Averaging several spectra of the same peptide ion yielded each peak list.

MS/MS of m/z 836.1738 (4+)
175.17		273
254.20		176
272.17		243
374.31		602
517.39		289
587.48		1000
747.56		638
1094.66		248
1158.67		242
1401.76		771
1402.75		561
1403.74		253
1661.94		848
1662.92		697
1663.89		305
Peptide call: FLWVMRPDIVSSDDPRPLPEGFAEAAAAAGR (60%)
Assigned peaks:
ion	m/z
y7+	587.48
b14+	1661.94
b14+ iso1	1662.92
y4+	374.31
y1+	175.17
b9+	1158.67

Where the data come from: Sample species: Zea mays. The data were collected using HCD fragmentation. Fragment tolerance: 0.5 m/z.